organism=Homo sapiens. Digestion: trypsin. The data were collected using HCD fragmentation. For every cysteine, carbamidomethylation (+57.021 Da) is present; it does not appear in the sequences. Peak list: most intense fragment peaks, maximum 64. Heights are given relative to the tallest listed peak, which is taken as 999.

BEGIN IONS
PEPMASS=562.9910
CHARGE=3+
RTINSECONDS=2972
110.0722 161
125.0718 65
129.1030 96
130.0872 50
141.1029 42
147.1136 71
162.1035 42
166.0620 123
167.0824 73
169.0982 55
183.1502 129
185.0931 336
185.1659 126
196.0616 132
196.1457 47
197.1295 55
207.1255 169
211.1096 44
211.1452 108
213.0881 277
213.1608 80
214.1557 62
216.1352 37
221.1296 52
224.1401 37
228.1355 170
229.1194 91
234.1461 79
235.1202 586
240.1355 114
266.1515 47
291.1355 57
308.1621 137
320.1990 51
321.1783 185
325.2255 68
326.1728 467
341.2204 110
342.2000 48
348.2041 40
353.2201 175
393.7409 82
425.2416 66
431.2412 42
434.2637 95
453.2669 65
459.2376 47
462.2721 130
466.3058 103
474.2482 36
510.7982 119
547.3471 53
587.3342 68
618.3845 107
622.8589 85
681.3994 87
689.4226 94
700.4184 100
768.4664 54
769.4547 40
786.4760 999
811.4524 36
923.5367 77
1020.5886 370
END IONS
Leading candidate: DPLVQ(+0.98)LPHPAALISSK, probability 0.70; alternatively DPLVQLPHPAALISSK as its M+1 isotope, probability 0.25
Deamidation and a 13C precursor both add about 1 Da.
Protein: TBC1 domain family member 25 (TBC1D25, Q3MII6); Location: 522-537; Species: Homo sapiens
Fragment matches under the best match: 110.0722 Imm-H, 129.1030 y1-H2O, 130.0872 y1-NH3, 141.1029 internal PA-CO, 147.1136 y1, 169.0982 internal PA, 183.1502 internal PL-CO, 185.0931 a2, 185.1659 internal LV-CO, 207.1255 internal PH-CO, 211.1452 internal PL, 213.0881 b2, 213.1608 internal LV, 216.1352 y2-H2O, 229.1194 internal VQ(+0.98), 234.1461 y2, 235.1202 internal PH, 240.1355 internal PAA, 308.1621 b3-H2O, 321.1783 y3, 326.1728 b3, 348.2041 internal LPH, 353.2201 internal PAAL, 393.7409 y8^2, 425.2416 b4, 434.2637 y4, 453.2669 y9-H2O^2, 462.2721 y9^2, 466.3058 internal PAALI, 474.2482 internal PHPAA, 510.7982 y10^2, 547.3471 y5, 587.3342 internal PHPAAL, 618.3845 y6, 622.8589 y12-H2O^2, 681.3994 y13^2, 689.4226 y7, 768.4664 y8-H2O, 769.4547 y8-NH3, 786.4760 y8, 923.5367 y9, 1020.5886 y10